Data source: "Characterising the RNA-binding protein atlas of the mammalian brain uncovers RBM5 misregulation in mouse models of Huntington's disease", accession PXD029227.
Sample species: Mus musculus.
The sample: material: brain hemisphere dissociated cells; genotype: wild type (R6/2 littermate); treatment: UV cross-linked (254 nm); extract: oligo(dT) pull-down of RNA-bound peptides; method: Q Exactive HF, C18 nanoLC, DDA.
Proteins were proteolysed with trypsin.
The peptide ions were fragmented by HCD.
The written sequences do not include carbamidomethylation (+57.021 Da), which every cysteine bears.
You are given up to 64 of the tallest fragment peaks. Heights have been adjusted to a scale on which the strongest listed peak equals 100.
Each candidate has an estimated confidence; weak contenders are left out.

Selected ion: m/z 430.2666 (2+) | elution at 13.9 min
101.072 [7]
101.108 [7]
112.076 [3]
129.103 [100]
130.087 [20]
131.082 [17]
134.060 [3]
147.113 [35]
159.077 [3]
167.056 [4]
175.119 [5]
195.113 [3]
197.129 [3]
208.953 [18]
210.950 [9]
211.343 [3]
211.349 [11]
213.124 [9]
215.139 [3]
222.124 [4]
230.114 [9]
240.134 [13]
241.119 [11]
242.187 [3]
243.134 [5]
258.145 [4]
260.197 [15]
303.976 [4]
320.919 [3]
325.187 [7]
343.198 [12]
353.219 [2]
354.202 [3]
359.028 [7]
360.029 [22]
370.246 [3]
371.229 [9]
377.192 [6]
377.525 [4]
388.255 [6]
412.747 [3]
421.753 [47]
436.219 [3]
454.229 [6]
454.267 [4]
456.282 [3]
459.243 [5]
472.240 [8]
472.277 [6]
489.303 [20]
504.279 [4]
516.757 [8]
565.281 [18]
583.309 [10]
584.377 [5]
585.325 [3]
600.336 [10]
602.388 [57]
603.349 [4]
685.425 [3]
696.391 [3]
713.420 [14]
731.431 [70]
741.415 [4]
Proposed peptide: KELTQIK
Match probability: 99%
Modifications: none; Calculated mass: 858.5175 Da; Mass error: +1.4 ppm; Matched intensity: 73%; Backbone bonds with an ion: 6 of 6; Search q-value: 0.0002; Residues the ladder does not order: none
Assignments:
imm. Q	101.072
a1	101.108
y1-H2O	129.103
y1-NH3	130.087
y1	147.113
int(LT-H2O)	197.129
int(LT)	215.139
int(TQ)	230.114
b2-H2O	240.134
b2-NH3	241.119
y2-H2O	242.187
int(EL)	243.134
b2	258.145
y2	260.197
int(LTQ-H2O)	325.187
int(LTQ)	343.198
b3-H2O	353.219
b3-NH3	354.202
y3-H2O	370.246
b3	371.229
y3	388.255
p-NH3++	421.753
b4-H2O	454.267
int(LTQI)	456.282
int(ELTQ)	472.240
b4	472.277
y4	489.303
b5-NH3	583.309
y5-H2O	584.377
b5	600.336
y5	602.388
a6	685.425
b6-NH3	696.391
b6	713.420
y6	731.431